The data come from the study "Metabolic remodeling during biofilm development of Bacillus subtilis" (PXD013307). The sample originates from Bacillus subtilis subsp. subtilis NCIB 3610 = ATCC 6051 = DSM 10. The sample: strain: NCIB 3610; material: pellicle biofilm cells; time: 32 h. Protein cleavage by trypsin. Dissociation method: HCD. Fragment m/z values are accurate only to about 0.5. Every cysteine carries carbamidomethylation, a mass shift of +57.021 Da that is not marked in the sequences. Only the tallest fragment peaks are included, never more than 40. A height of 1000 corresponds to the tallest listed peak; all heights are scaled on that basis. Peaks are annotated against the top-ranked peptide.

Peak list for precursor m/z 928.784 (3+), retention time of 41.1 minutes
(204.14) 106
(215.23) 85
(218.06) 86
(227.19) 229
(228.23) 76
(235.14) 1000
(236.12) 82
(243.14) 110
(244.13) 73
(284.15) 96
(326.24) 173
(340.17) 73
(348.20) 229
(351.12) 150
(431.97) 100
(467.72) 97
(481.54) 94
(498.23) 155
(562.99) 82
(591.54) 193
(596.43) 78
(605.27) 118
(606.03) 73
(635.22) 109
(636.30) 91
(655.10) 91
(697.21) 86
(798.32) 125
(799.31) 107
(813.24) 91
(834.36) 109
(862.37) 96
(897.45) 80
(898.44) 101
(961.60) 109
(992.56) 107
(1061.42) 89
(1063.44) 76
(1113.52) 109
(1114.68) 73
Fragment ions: 204.14 is y2, 351.12 is y3, 498.23 is y4, 635.22 is y5, 798.32 is y6, 1113.52 is y9, 992.56 is y17²⁺, 813.24 is y21³⁺, 235.14 is b2, 348.20 is b3, 898.44 is b8, 605.27 is b11²⁺, 655.10 is b12²⁺, 596.43 is b11-H2O²⁺, 1114.68 is y9 isotope
Peptide: SM[Oxidation]LPEVKPSSHVYAETVDYHFFGK - 99%
Mods: oxidation on M2 | Elemental formula: C128H186N30O38S | Calculated monoisotopic mass: 2783.3265 Da | Matched intensity: 51% | Bonds covered: 12 of 23 | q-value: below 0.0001 | Source protein: Glycerol kinase (glpK, P18157) | Organism: Bacillus subtilis | Measured neutral mass: 2783.330 Da